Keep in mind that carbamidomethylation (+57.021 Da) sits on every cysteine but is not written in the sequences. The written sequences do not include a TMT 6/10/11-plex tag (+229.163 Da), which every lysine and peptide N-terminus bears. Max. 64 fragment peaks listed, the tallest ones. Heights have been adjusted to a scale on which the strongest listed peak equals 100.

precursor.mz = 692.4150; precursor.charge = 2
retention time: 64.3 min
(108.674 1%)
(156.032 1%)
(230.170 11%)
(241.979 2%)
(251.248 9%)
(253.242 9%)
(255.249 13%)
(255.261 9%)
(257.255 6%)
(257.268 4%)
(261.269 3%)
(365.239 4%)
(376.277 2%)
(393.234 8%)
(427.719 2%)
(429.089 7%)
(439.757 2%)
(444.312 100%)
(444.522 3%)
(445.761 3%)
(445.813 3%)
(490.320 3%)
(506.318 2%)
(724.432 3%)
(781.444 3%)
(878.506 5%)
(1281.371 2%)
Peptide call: YLPGPHNK
Match confidence: highly likely
Calculated monoisotopic mass: 1382.8076 Da; Matched intensity: 18%; Bond coverage: 5 of 7; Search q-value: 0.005; Observed mass: 1382.815 Da; Order taken from the database: P3-G4, P5-H6
Assignments: 230.17 is intact tag | 365.24 is a(1) | 376.28 is y(1) | 393.23 is b(1) | 439.76 is y(6) 2+ | 490.32 is y(2) | 506.32 is b(2) | 724.43 is y(4) | 878.51 is y(6)

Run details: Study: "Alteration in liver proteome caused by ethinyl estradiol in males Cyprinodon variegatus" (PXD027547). The sample analysed here came from Cyprinodon variegatus. The sample: run type: fraction series; material: liver; sex: male; TMT mix: 5 ethinyl estradiol 100 ng/L pools and 5 solvent control (DMSO) pools; time: 7 days exposure. The enzyme used for digestion was trypsin. Spectra were acquired on LTQ Orbitrap Elite.